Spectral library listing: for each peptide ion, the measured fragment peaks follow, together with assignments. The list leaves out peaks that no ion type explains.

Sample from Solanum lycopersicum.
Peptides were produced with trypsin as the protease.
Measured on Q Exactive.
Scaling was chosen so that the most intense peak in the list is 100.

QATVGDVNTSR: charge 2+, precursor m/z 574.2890
155.082 12 int(AT-H2O)
172.108 17 a2
173.092 3 int(AT)
173.129 14 int(TV-CO)
175.119 6 y1
182.093 21 b2-H2O
183.076 4 b2-NH3
200.103 11 b2
201.124 3 int(TV)
240.135 3 int(TVG-H2O)
258.145 7 int(TVG)
262.151 3 y2
283.141 11 b3-H2O
284.125 6 b3-NH3
301.151 4 b3
477.243 5 y4
565.281 32 precursor-H2O^2
576.310 34 y5
691.339 18 y6
748.358 100 y7
847.428 19 y8
948.471 57 y9
1019.508 6 y10
Est. probability: 0.99

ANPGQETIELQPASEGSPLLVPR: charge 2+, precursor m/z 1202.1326
272.172 25 y2
283.140 14 b3
371.240 5 y3
412.184 14 int(PGQE)
694.459 11 y6
698.310 4 b7
811.396 4 b8
1054.598 5 y10
1222.679 100 y12
1333.716 4 y13-NH3
1350.737 19 y13
1463.824 18 y14
1592.877 20 y15
1705.971 5 y16
Est. probability: 0.99

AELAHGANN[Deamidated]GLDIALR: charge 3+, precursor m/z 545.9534
110.072 48 immonium H
157.133 49 int(LA-CO)
158.093 7 y1-NH3
173.092 56 a2
175.119 53 y1
185.129 18 int(LA)
195.088 8 int(HG)
201.087 36 b2
201.123 25 int(LD-CO)
229.119 9 int(LD)
271.177 16 y2-NH3
288.204 8 y2
342.212 8 y3-NH3
359.240 50 y3
379.210 8 int(LAHG)
472.322 72 y4
494.273 8 a5
522.267 8 b5
587.352 100 y5
626.330 16 y12^2
650.328 9 b7
700.435 17 y6
757.455 38 y7
764.371 21 b8
872.484 15 y8
936.421 24 b10
1114.586 25 y11
Est. probability: 0.99

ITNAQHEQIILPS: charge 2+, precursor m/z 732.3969
110.071 2 immonium H
183.150 2 int(LP-CO)
187.144 3 a2
203.103 100 y2
211.144 4 int(LP)
215.139 3 b2
298.178 2 y3-H2O
316.187 8 y3
461.724 7 b8^2
637.339 2 a6
665.341 6 b6
777.357 2 b7-NH3
794.381 11 b7
922.440 32 b8
1007.529 6 a9
1017.508 2 b9-H2O
1018.505 5 b9-NH3
1035.523 44 b9
1148.600 22 b10
1261.701 7 b11
Est. probability: 0.99

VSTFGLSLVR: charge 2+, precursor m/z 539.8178
120.081 84 immonium F
157.108 4 y1-H2O
159.113 21 a2
169.097 7 b2-H2O
175.119 44 y1
187.107 20 b2
270.145 18 b3-H2O
437.760 14 y8-H2O^2
474.304 34 y4
587.389 21 y5
644.410 100 y6
791.477 57 y7
892.528 33 y8
979.559 29 y9
Est. probability: 0.99